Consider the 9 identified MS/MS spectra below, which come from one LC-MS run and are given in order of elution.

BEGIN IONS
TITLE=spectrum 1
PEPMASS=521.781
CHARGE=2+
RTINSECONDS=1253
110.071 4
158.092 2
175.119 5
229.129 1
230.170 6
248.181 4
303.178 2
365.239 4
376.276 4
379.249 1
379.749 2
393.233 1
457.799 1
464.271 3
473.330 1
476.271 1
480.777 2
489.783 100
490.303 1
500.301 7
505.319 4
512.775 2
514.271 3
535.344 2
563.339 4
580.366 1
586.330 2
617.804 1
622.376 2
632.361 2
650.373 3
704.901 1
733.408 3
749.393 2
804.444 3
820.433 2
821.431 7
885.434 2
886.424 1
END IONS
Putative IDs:
  [TMT6plex]-YAVSM[Oxidation]AR (confidence 90%)
Mods: a TMT 6/10/11-plex tag on the N-terminus and oxidation on M5; Organism: Felis catus
Ion assignments: [(158.092, "y1-NH3"), (175.119, "y1"), (229.129, "y2-NH3"), (230.170, "tag ion"), (365.239, "a1"), (393.233, "b1"), (464.271, "b2"), (489.783, "p-CH4SO++"), (512.775, "p-H2O++"), (535.344, "a3"), (563.339, "b3"), (586.330, "y6-CH4SO"), (622.376, "a4"), (632.361, "b4-H2O"), (650.373, "b4"), (733.408, "b5-CH4SO"), (804.444, "b6-CH4SO")]

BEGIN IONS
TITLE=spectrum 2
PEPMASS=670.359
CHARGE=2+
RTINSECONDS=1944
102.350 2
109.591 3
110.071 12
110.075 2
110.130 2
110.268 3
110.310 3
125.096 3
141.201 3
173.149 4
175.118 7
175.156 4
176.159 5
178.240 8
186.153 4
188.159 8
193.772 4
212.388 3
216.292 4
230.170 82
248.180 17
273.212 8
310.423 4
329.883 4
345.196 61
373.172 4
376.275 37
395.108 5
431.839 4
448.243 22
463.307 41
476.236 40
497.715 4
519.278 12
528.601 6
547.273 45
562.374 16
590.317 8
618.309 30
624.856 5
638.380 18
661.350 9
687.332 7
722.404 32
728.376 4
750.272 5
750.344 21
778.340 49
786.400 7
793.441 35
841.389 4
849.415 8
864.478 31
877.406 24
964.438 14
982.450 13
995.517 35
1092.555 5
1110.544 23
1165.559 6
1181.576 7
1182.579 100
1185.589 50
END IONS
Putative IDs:
  [TMT6plex]-DMAAC[Carbamidomethyl]VSK[TMT6plex] (confidence 99%)
Mods: a TMT 6/10/11-plex tag on the N-terminus, carbamidomethylation on C5 and a TMT 6/10/11-plex tag on K8; Organism: Felis catus
Ion assignments: [(230.170, "tag ion"), (345.196, "b1"), (376.275, "y1"), (448.243, "a2"), (463.307, "y2"), (476.236, "b2"), (519.278, "a3"), (547.273, "b3"), (562.374, "y3"), (590.317, "a4"), (618.309, "b4"), (661.350, "p-H2O++"), (722.404, "y4"), (750.344, "a5"), (778.340, "b5"), (793.441, "y5"), (849.415, "a6"), (864.478, "y6"), (877.406, "b6"), (964.438, "b7"), (995.517, "y7")]

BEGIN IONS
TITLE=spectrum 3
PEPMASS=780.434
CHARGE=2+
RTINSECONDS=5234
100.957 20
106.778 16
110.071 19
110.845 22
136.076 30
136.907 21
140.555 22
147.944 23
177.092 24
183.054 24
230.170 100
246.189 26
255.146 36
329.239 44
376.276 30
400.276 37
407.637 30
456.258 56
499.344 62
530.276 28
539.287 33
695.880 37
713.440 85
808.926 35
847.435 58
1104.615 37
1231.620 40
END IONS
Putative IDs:
  [TMT6plex]-VAVVDYVEPSPR (confidence 90%)
Mods: a TMT 6/10/11-plex tag on the N-terminus; Organism: Felis catus
Ion assignments: [(136.076, "Y immonium"), (230.170, "tag ion"), (255.146, "y2-NH3"), (329.239, "b1"), (400.276, "b2"), (456.258, "y4"), (499.344, "b3"), (713.440, "b5"), (847.435, "y7"), (1104.615, "b8")]

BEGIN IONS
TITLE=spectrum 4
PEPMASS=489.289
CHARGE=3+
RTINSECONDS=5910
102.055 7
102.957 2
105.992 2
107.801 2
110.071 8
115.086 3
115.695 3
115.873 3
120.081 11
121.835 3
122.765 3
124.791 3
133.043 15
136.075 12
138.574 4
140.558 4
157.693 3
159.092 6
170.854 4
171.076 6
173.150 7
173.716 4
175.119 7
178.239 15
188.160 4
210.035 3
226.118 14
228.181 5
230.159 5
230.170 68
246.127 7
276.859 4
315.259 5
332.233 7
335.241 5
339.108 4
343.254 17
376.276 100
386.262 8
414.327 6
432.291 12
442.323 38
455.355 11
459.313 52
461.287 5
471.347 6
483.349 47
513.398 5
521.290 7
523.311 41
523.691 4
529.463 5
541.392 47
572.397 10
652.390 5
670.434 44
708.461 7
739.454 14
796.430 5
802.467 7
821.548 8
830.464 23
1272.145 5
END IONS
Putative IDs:
  [TMT6plex]-LVVEC[Carbamidomethyl]IM[Oxidation]K[TMT6plex] (confidence 99%)
Mods: a TMT 6/10/11-plex tag on the N-terminus, carbamidomethylation on C5, oxidation on M7 and a TMT 6/10/11-plex tag on K8; Organism: Felis catus
Ion assignments: [(102.055, "E immonium"), (133.043, "C(cam) immonium"), (230.170, "tag ion"), (315.259, "a1"), (343.254, "b1"), (376.276, "y1"), (414.327, "a2"), (442.323, "b2"), (459.313, "y2-CH4SO"), (513.398, "a3"), (523.311, "y2"), (541.392, "b3"), (572.397, "y3-CH4SO"), (670.434, "b4"), (796.430, "y4"), (802.467, "a5"), (830.464, "b5")]

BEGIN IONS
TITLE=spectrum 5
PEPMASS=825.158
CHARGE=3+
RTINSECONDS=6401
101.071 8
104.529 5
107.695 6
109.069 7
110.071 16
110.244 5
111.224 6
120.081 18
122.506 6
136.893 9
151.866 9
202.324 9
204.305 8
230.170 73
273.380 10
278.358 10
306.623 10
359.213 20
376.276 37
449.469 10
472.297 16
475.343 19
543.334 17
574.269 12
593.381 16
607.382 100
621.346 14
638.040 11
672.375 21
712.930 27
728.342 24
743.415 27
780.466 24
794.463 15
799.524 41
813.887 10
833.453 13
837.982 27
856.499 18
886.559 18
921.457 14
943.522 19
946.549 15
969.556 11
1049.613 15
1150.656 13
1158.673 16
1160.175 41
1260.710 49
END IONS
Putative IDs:
  [TMT6plex]-ELAEAIK[TMT6plex]PNYSPNIVK[TMT6plex] (confidence 99%)
Mods: a TMT 6/10/11-plex tag on the N-terminus, a TMT 6/10/11-plex tag on K7 and a TMT 6/10/11-plex tag on K16; Organism: Felis catus
Ion assignments: [(230.170, "tag ion"), (359.213, "b1"), (376.276, "y1"), (472.297, "b2"), (475.343, "y2"), (543.334, "b3"), (607.382, "b7++"), (672.375, "b4"), (712.930, "b9++"), (743.415, "b5"), (794.463, "b10++"), (799.524, "y5"), (837.982, "b11++"), (856.499, "b6"), (886.559, "y6"), (943.522, "b13++"), (1049.613, "y7"), (1260.710, "y9")]

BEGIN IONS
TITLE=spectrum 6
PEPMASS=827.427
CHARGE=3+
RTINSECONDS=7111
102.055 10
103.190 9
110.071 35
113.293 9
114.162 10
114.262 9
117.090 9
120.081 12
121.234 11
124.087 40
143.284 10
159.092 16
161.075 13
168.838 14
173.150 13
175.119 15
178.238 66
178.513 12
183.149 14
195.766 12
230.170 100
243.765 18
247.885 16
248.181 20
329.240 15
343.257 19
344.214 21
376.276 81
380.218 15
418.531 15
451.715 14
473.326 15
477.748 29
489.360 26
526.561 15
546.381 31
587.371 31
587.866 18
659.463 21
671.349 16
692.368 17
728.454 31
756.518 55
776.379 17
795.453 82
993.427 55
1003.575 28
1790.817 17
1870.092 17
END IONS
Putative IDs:
  [TMT6plex]-NPDGYC[Carbamidomethyl]GLGGTGVSC[Carbamidomethyl]PLGIK[TMT6plex] (confidence 90%)
Mods: a TMT 6/10/11-plex tag on the N-terminus, carbamidomethylation on C6, carbamidomethylation on C15 and a TMT 6/10/11-plex tag on K20; Organism: Felis catus
Ion assignments: [(230.170, "tag ion"), (344.214, "b1"), (376.276, "y1"), (489.360, "y2"), (546.381, "y3"), (659.463, "y4"), (756.518, "y5"), (776.379, "b5"), (993.427, "b7"), (1003.575, "y7")]

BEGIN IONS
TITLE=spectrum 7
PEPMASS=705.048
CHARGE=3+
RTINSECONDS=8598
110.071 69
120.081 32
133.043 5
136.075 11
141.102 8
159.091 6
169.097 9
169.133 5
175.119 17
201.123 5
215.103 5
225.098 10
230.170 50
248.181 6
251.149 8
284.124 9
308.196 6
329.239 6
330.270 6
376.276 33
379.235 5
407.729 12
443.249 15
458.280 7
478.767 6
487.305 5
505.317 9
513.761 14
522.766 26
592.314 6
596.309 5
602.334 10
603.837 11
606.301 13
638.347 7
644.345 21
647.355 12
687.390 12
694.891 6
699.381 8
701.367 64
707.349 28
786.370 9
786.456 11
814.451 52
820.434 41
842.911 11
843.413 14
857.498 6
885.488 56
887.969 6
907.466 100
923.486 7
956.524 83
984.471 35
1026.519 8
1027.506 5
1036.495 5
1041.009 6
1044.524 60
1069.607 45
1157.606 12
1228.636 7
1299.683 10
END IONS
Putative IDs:
  [TMT6plex]-VEADGLAALHSLTAC[Carbamidomethyl]LSR (confidence 99%)
Mods: a TMT 6/10/11-plex tag on the N-terminus and carbamidomethylation on C15; Organism: Felis catus
Ion assignments: [(110.071, "H immonium"), (133.043, "C(cam) immonium"), (175.119, "y1"), (201.123, "int. SL"), (225.098, "int. HS"), (230.170, "tag ion"), (251.149, "int. LH"), (329.239, "b1"), (458.280, "b2"), (513.761, "y9-H2O++"), (522.766, "y9++"), (603.837, "b10++"), (606.301, "y5"), (638.347, "b11-H2O++"), (644.345, "b4"), (647.355, "b11++"), (694.891, "b12-H2O++"), (701.367, "b5"), (707.349, "y6"), (786.456, "a6"), (814.451, "b6"), (820.434, "y7"), (857.498, "a7"), (885.488, "b7"), (907.466, "y8"), (956.524, "b8"), (1026.519, "y9-H2O"), (1027.506, "y9-NH3"), (1044.524, "y9"), (1069.607, "b9"), (1157.606, "y10"), (1228.636, "y11"), (1299.683, "y12")]

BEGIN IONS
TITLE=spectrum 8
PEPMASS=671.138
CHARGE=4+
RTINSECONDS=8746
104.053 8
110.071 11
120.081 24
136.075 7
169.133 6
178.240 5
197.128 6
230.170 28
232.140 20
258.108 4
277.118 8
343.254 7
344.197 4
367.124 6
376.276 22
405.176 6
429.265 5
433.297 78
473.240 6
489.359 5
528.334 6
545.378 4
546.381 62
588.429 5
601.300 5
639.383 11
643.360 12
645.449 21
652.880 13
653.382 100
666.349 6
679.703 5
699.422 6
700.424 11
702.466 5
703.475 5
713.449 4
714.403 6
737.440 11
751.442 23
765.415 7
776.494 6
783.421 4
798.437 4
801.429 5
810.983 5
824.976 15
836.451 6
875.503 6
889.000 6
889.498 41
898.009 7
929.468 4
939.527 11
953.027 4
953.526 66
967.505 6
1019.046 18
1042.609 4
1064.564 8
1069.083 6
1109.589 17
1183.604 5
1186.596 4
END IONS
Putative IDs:
  [TMT6plex]-QAVDASFK[TMT6plex]PVFEQMVLGK[TMT6plex] (confidence 99%)
Mods: a TMT 6/10/11-plex tag on the N-terminus, a TMT 6/10/11-plex tag on K8 and a TMT 6/10/11-plex tag on K18; Organism: Felis catus
Ion assignments: [(104.053, "M immonium"), (120.081, "F immonium"), (169.133, "int. PV-CO"), (197.128, "int. PV"), (230.170, "tag ion"), (258.108, "int. EQ"), (277.118, "int. FE"), (344.197, "int. PVF"), (376.276, "y1"), (405.176, "int. FEQ"), (429.265, "b2"), (433.297, "y2"), (473.240, "int. PVFE"), (528.334, "b3"), (546.381, "y3"), (601.300, "int. PVFEQ"), (643.360, "b4"), (645.449, "y4"), (653.382, "b8++"), (714.403, "b5"), (751.442, "b10++"), (776.494, "y5"), (783.421, "b6-H2O"), (801.429, "b6"), (824.976, "b11++"), (889.498, "b12++"), (953.526, "b13++"), (1019.046, "b14++"), (1069.083, "y15-NH3++")]

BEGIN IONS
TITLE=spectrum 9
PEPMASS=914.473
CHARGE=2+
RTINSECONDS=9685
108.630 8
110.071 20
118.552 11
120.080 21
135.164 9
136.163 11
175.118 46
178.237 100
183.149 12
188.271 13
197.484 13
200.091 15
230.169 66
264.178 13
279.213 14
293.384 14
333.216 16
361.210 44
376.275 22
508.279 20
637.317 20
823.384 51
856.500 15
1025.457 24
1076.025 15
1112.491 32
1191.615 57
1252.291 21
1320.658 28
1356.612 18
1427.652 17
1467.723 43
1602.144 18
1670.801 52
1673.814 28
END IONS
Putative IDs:
  [TMT6plex]-MFEGEMASLMAILR (confidence 99%)
Mods: a TMT 6/10/11-plex tag on the N-terminus; Organism: Felis catus
Ion assignments: [(120.080, "F immonium"), (175.118, "y1"), (230.169, "tag ion"), (333.216, "a1"), (361.210, "b1"), (508.279, "b2"), (637.317, "b3"), (823.384, "b5"), (856.500, "y8-H2O"), (1025.457, "b7"), (1112.491, "b8"), (1191.615, "y11"), (1320.658, "y12"), (1356.612, "b10"), (1427.652, "b11"), (1467.723, "y13")]

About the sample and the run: Biological source: Felis catus. Tissue bead-beaten in RIPA, spiked with beta-lactoglobulin, reduced, alkylated, acetone precipitated, trypsin/Lys-C digested, TMT 6-plex labelled, pooled, RP and SCX cleaned; nanoLC-MS/MS on Orbitrap Fusion Lumos, three injections per TMT set. Recorded for this sample: material: kidney medulla. The digest was prepared with trypsin. Tandem mass spectra were obtained on Orbitrap Fusion Lumos.